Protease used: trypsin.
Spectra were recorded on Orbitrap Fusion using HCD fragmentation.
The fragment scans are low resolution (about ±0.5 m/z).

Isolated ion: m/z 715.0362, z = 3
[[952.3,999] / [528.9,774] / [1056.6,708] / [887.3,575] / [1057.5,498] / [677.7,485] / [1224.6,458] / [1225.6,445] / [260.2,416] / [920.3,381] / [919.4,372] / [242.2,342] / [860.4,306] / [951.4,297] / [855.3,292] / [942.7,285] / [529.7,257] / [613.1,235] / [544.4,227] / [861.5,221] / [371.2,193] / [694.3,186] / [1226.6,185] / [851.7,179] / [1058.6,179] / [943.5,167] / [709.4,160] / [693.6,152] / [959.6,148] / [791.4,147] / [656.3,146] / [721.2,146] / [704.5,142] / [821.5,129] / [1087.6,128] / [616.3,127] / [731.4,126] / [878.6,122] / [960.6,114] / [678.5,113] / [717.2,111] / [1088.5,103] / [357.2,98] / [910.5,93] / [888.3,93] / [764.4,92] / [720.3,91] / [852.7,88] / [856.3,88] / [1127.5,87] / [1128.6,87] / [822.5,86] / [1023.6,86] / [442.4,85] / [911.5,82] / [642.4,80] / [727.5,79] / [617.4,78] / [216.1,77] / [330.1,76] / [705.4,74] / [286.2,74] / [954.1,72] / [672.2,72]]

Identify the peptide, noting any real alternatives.
LKEAM[+15.9949]DSKPAPVEDNLELK [99%]

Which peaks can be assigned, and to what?
242.2 is b2; 260.2 is y2; 286.2 is b5-H2O^2+; 371.2 is b3; 442.4 is b4; 528.9 is y9^2+; 544.4 is b10^2+; 613.1 is y11^2+; 616.3 is y5; 642.4 is b12^2+; 677.7 is y18^3+; 709.4 is parent-H2O^3+; 720.3 is y13^2+; 731.4 is y6; 764.4 is b14^2+; 791.4 is b7; 821.5 is b15^2+; 851.7 is y15^2+; 860.4 is y7; 887.3 is y16^2+; 919.4 is b8; 942.7 is b17^2+ or y17-H2O^2+; 951.4 is y17^2+; 959.6 is y8; 960.6 is y8 isotope; 1056.6 is y9; 1057.5 is y9 isotope; 1087.6 is b10; 1088.5 is b10 isotope; 1127.5 is y10; 1224.6 is y11; 1225.6 is y11 isotope

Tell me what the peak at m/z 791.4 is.
m/z 791.4 is identified as b7, representing the first 7 residues (LKEAMDS), charge 1+.

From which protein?
Splicing factor Cactin (CTN, F4I2J8), residues 544 to 562 (other genes whose proteins hold it: 2).

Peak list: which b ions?
b2, b3, b4, b7, b8, b10, b12, b14 and b15.